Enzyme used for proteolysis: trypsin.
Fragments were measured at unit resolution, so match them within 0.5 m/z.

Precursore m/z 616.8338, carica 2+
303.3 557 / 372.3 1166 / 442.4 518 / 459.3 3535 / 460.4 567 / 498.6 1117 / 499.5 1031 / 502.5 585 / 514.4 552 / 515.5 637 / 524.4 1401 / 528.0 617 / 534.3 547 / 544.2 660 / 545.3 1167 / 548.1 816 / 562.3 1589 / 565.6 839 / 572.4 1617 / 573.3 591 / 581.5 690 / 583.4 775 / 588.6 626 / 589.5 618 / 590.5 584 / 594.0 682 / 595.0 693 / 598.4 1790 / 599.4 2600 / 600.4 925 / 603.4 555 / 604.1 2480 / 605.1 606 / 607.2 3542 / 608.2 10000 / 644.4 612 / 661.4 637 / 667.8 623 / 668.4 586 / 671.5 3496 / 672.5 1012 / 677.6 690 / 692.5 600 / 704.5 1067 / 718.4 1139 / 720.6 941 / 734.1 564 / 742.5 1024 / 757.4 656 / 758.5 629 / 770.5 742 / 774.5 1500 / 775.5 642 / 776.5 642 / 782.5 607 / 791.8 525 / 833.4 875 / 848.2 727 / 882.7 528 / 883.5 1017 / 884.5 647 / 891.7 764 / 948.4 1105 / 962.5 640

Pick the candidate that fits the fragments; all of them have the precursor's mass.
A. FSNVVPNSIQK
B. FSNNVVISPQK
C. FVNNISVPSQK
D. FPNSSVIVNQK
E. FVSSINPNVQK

Option B. Compare the matched b and y ions: 6 for A, 11 for B, 4 for C, 0 for D and 1 for E.

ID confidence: 99%
Peak annotations: 372.3: y(3), 459.3: y(4), 460.4: y(4) iso1, 544.2: b(5)-H2O, 545.3: b(5)-NH3, 562.3: b(5), 572.4: y(5), 573.3: y(5) iso1, 608.2: parent-H2O^2+, 644.4: b(6)-NH3, 661.4: b(6), 671.5: y(6), 672.5: y(6) iso1, 757.4: b(7)-NH3, 770.5: y(7), 774.5: b(7), 775.5: b(7) iso1